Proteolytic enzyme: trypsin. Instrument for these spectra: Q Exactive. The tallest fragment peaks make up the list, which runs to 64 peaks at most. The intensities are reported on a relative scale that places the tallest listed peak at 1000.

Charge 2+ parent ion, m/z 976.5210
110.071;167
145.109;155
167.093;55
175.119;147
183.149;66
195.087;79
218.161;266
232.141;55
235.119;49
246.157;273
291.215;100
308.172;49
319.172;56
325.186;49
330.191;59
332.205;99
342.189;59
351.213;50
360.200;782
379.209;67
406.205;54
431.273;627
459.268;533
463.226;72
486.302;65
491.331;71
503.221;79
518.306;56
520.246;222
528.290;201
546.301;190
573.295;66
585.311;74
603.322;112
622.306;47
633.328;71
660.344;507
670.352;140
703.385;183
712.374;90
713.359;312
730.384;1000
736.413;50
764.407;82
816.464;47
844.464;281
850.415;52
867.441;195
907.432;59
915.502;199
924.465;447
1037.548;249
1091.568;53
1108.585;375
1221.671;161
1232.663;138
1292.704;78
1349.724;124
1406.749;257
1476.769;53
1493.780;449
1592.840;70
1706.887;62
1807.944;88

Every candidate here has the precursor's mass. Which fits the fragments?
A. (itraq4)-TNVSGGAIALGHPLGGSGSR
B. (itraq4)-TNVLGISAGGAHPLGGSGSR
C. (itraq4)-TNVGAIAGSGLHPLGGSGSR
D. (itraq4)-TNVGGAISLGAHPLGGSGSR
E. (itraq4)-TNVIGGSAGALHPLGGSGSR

A: (itraq4)-TNVSGGAIALGHPLGGSGSR. Matches among the b and y ions: 26 for A, 14 for B, 16 for C, 16 for D and 16 for E.

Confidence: 99%
What each peak is: immonium H = 110.071, tag ion = 145.109, int GH-28 = 167.093, y1 = 175.119, int GH = 195.087, a1 = 218.161, int HP = 235.119, b1 = 246.157, int LGH = 308.172, y3 = 319.172, int PLGG = 325.186, a2 = 332.205, b2-18 = 342.189, b2 = 360.200, int ALGH = 379.209, y4 = 406.205, a3 = 431.273, b3 = 459.268, y5 = 463.226, y6-17 = 503.221, a4 = 518.306, y6 = 520.246, b4-18 = 528.290, b4 = 546.301, b5-18 = 585.311, b5 = 603.322, y7 = 633.328, b6 = 660.344, y8-18 = 712.374, y8 = 730.384, b15-18^2 = 736.413, a8 = 816.464, b8 = 844.464, y9-17 = 850.415, y9 = 867.441, y10-17 = 907.432, b9 = 915.502, y10 = 924.465, y11 = 1037.548, y12-17 = 1091.568, y12 = 1108.585, y13 = 1221.671, y14 = 1292.704, y15 = 1349.724, y16 = 1406.749, y17 = 1493.780, y18 = 1592.840, y19 = 1706.887